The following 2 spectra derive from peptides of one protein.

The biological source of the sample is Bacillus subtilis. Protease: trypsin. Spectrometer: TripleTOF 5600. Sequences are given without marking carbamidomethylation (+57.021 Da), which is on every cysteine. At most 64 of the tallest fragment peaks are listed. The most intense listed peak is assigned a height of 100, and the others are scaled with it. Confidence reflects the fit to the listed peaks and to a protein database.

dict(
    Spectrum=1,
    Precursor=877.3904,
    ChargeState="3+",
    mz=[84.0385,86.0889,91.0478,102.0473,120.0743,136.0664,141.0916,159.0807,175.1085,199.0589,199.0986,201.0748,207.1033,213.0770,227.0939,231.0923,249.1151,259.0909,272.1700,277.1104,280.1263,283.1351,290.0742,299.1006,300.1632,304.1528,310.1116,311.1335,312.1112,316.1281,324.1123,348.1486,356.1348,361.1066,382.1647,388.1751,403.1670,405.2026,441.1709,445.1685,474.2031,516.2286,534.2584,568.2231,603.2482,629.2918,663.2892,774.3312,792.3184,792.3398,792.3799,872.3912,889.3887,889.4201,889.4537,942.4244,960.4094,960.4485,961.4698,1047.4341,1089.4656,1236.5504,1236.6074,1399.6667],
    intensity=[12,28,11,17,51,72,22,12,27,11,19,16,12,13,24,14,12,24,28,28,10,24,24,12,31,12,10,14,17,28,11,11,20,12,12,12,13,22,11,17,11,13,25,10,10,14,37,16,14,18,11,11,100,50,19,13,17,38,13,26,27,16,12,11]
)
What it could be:
1. IWEEAECEIAYFEAPEEETER [99%]
Annotated peaks:
  405.2026 y3
  534.2584 y4
  663.2892 y5
  792.3398 y6
  889.3887 y7
  960.4094 y8
  1089.4656 y9
  1236.5504 y10
  792.3799 y13++
  629.2918 b5
  388.1751 y3-NH3
  774.3312 y6-H2O
  942.4244 y8-H2O
  403.1670 internal CEI
  445.1685 internal WEE
  474.2031 internal CEIA

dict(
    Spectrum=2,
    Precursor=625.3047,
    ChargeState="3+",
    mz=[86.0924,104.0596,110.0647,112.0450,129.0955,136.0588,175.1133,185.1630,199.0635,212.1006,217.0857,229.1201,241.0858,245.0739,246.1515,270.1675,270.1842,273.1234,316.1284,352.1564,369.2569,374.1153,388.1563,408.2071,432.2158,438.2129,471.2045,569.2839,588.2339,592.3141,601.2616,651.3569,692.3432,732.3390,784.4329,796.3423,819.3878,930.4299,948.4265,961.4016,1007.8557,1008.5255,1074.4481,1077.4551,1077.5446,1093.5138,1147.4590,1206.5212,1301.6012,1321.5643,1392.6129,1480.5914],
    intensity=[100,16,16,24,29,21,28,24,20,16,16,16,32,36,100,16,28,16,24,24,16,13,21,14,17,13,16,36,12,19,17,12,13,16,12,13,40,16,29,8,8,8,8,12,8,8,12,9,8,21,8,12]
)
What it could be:
1. GVIVLADEEESYHADAR [99%]
Annotated peaks:
  246.1515 y2
  432.2158 y4
  569.2839 y5
  732.3390 y6
  819.3878 y7
  948.4265 y8
  1077.4551 y9
  1206.5212 y10
  1321.5643 y11
  270.1842 b3
  369.2569 b4
  930.4299 y8-H2O

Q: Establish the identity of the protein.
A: Surfactin synthase subunit 1 (srfAA, P27206).